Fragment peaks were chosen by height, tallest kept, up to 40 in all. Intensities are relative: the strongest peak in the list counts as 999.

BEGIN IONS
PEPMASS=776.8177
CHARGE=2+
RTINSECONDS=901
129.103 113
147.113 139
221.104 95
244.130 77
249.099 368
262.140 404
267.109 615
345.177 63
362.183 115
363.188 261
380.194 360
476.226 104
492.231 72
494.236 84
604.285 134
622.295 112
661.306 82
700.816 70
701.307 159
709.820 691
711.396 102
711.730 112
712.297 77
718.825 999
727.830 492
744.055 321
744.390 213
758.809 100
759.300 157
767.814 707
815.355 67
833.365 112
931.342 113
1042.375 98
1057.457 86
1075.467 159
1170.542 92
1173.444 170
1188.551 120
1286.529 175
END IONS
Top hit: EHLNQGS[Phospho]SQETDK
Assignment confidence: 55%
Alternatives: EHLNQGSS[Phospho]QETDK, probability 40%
Source protein: Secretogranin-2 (SCG2, P13521) | Residues: 549-561 | Protein's organism: Homo sapiens | Observed mass: 1551.621 Da
Fragment matches (top candidate): {"129.103": "y1-H2O", "147.113": "y1", "244.130": "y2-H2O", "249.099": "b2-H2O", "262.140": "y2", "267.109": "b2", "345.177": "y3-H2O", "362.183": "b3-H2O", "363.188": "y3", "380.194": "b3", "476.226": "b4-H2O", "492.231": "y4", "494.236": "b4", "604.285": "b5-H2O", "622.295": "b5", "661.306": "b6-H2O", "712.297": "y12²⁺", "727.830": "parent-H3PO4²⁺", "767.814": "parent-H2O²⁺", "833.365": "y8-H3PO4", "931.342": "y8", "1042.375": "y9-NH3", "1075.467": "y10-H3PO4", "1173.444": "y10", "1188.551": "y11-H3PO4", "1286.529": "y11"}

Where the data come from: This one is from Homo sapiens. The sample: material: brain tissue, entorhinal cortex; clinical group: Alzheimer's disease (Braak stage III-IV); extract: Fe(III)-IMAC phosphopeptide enrichment. Cleaved with trypsin. Mass spectrometer: Q Exactive HF. Fragmentation method: HCD.